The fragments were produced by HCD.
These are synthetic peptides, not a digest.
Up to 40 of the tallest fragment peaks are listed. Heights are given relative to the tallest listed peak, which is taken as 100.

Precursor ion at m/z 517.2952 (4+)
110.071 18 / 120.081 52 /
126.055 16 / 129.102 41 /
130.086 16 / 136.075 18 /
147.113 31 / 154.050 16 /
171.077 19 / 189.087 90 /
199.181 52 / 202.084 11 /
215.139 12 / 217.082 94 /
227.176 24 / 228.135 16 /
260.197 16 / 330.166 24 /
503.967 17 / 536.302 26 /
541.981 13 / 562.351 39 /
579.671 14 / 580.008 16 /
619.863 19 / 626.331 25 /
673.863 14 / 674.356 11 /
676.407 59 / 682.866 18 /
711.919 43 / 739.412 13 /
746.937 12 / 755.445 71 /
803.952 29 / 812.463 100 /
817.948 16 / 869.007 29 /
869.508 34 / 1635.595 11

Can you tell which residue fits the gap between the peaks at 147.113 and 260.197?
Spacing 113.084 -> leucine or isoleucine (L/I), residue mass 113.084.

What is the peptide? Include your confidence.
* SEILNSALDHALRTATILK (prob. 0.99)

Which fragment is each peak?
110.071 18 immonium H / 120.081 52 none /
126.055 16 none / 129.102 41 y1-H2O /
130.086 16 y1-NH3 / 136.075 18 none /
147.113 31 y1 / 154.050 16 none /
171.077 19 none / 189.087 90 a2 /
199.181 52 int IL-CO / 202.084 11 int NS /
215.139 12 int TI / 217.082 94 b2 /
227.176 24 int IL / 228.135 16 int LN /
260.197 16 y2 / 330.166 24 b3 /
503.967 17 y14^3 / 536.302 26 none /
541.981 13 y15^3 / 562.351 39 y10^2 /
579.671 14 y16^3 / 580.008 16 y16^3 iso1 /
619.863 19 y11^2 / 626.331 25 none /
673.863 14 none / 674.356 11 none /
676.407 59 y12^2 / 682.866 18 none /
711.919 43 y13^2 / 739.412 13 none /
746.937 12 none / 755.445 71 y14^2 /
803.952 29 y15-NH3^2 / 812.463 100 y15^2 /
817.948 16 none / 869.007 29 y16^2 /
869.508 34 y16^2 iso1 / 1635.595 11 none

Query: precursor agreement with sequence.
Calculated m/z 517.2956 implies an error of -0.7 ppm.

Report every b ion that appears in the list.
b2 and b3.

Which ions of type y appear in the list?
y1, y2, y10, y11, y12, y13, y14, y15 and y16.